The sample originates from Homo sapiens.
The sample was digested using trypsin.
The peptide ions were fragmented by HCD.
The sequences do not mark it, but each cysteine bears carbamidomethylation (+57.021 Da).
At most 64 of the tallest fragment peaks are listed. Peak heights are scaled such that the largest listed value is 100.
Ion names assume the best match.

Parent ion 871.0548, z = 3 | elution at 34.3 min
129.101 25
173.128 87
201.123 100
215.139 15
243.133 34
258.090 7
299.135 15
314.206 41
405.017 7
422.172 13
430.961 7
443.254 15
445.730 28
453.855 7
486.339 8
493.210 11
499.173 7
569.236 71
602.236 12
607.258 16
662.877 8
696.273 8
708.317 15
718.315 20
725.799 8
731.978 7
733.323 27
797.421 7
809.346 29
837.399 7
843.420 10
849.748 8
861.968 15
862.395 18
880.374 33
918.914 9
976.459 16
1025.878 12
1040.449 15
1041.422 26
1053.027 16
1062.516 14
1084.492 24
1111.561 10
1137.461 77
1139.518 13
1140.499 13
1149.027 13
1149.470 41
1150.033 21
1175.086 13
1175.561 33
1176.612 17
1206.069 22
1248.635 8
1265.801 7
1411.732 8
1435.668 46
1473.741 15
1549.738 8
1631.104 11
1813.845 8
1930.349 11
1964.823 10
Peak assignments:
* 129.101 = y(1)-H2O
* 173.128 = a(2)
* 201.123 = b(2)
* 215.139 = int(LE-CO)
* 243.133 = int(LE)
* 258.090 = int(PC)
* 299.135 = int(PSN)
* 314.206 = b(3)
* 422.172 = y(3)
* 443.254 = b(4)
* 493.210 = y(4)
* 569.236 = y(10)²⁺
* 607.258 = y(5)
* 809.346 = y(7)
* 880.374 = y(8)
* 918.914 = y(16)²⁺
* 1137.461 = y(10)
* 1175.561 = b(10)
Assignment: SLLESEDCKLPSNPCATTNACDK with an M+1 precursor (tentative); alternatively SLLESEDCKLPSN[Deamidated]PCATTNACDK (speculative)
A deamidated peptide is hard to tell from a heavier isotope of the unmodified one.
Protein: Keratin, type I cuticular Ha3-I (KRT33A, O76009) | Organism: Homo sapiens | Precursor neutral mass: 2610.143 Da (M+1 peak)